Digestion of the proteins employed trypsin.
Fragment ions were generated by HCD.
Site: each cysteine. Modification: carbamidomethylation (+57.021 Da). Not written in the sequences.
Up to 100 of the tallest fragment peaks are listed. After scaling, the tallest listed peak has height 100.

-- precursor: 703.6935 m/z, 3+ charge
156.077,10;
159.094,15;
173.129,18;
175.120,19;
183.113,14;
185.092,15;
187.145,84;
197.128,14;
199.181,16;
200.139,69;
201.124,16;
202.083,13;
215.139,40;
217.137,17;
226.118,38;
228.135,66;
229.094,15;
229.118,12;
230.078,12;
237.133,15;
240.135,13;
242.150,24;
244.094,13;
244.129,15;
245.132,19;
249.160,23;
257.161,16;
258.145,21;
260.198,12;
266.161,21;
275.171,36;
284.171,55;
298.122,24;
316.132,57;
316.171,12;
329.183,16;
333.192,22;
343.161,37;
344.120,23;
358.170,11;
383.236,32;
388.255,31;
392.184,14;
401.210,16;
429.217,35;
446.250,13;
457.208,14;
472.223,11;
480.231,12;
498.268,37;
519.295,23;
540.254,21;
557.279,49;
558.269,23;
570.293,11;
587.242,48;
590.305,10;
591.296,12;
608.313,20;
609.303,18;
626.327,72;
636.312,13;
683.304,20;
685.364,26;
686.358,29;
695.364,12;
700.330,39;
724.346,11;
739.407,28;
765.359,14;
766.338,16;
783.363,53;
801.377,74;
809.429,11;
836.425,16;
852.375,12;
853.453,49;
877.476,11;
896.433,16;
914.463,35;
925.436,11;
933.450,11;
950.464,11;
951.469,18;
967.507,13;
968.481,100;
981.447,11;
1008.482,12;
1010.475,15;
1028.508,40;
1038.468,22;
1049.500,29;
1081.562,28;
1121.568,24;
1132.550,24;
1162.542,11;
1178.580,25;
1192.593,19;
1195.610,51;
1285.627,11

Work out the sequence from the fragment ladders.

The precursor appears at m/z 703.6935 with charge 3+; its neutral mass is 2108.059 Da.

In the y series, reading runs from the C-terminus and begins at water plus a proton (19.018):
y2 284.171: +265.153 = a gap, perhaps H + K
y3 383.236: +99.065 = V
y4 498.268: +115.032 = D
y5 626.327: +128.059 = Q
y6 739.407: +113.080 = L/I
y7 853.453: +114.046 = N
y8 968.481: +115.028 = D
y9 1081.562: +113.081 = L/I
y10 1195.610: +114.048 = N
Whole peptide (MH+) minus the last y ion: 913.46 = an open gap

b ladder from the N-terminus, baseline proton = 1.007:
b2 244.129: +243.122 = a gap, perhaps D + K, or R + S
b3 358.170: +114.041 = N
b4 472.223: +114.053 = N
b5 587.242: +115.019 = D
b6 700.330: +113.088 = L/I
b7 801.377: +101.047 = T
b8 914.463: +113.086 = L/I
b9 1028.508: +114.045 = N

That gives <243.122>NNDLTLNLDNLQDV<265.153>; these steps do not settle the rest. Mass does not tell L from I, so L stands for either.

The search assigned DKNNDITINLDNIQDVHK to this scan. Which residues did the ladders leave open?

DK accounts for the 243.122 gap (calc. 243.122).
HK accounts for the 265.153 gap (calc. 265.154).
Total: 2108.050 Da calculated, 2108.059 Da from the precursor.

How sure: confident, 99%
Fragment assignments: 968.481: y8, 801.377: b7, 626.327: y5, 284.171: y2, 783.363: b7-H2O, 1195.610: y10, 853.453: y7, 587.242: b5, 1028.508: b9, 700.330: b6, 226.118: b2-H2O, 343.161: int. NDI, 498.268: y4, 914.463: b8, 383.236: y3, 1081.562: y9, 739.407: y6, 1178.580: y10-NH3, 344.120: int. NND, 266.161: y2-H2O, 683.304: b6-NH3, 608.313: y5-H2O, 609.303: y5-NH3, 951.469: y8-NH3, 896.433: b8-H2O, 329.183: int. TIN, 836.425: y7-NH3, 244.129: b2, 1010.475: b9-H2O, 457.208: int. NNDI, 392.184: b7-H2O++, 358.170: b3, 472.223: b4, 950.464: y8-H2O